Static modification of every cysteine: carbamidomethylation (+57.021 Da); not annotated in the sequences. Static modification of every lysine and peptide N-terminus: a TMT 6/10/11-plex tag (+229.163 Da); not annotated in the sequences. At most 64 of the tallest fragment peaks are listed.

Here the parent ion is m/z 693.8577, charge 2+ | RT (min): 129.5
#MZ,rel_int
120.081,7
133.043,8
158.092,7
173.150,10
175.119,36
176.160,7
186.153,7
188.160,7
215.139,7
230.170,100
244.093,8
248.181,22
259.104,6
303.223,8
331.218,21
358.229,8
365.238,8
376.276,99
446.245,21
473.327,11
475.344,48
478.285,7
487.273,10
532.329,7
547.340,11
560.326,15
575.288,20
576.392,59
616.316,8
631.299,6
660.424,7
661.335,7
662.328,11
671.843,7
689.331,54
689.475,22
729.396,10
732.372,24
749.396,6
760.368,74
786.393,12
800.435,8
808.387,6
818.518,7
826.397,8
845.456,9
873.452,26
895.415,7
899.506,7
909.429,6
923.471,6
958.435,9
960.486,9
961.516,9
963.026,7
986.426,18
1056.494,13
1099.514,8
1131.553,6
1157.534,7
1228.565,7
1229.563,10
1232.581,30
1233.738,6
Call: TFCTSCLIR
How sure: 0.99
Elemental formula: C56[13C]4H100N15[15N]O17S2; Theoretical neutral mass: 1385.6998 Da; Error: +0.7 ppm; Intensity explained: 28%; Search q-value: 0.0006; Observed mass: 1385.701 Da; Stretches of unproven order: T4-S5
Matched peaks: 120.081 = immonium F; 133.043 = immonium C(cam); 158.092 = y1-NH3; 175.119 = y1; 230.170 = tag ion; 303.223 = a1; 331.218 = b1; 478.285 = b2; 732.372 = y6-NH3; 749.396 = y6; 808.387 = b5-H2O; 826.397 = b5; 909.429 = y7; 958.435 = a6; 986.426 = b6; 1056.494 = y8; 1099.514 = b7

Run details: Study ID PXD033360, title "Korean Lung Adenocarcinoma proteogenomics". The specimen is from Homo sapiens. Sample details: material: lung tissue; clinical group: never-smoker lung adenocarcinoma without EGFR or ALK alteration; extract: tryptic peptides, high-pH reversed-phase fraction, global proteome; fraction: 10. The peptides result from digestion with trypsin. Mass spectrometer Q Exactive, fragmentation HCD.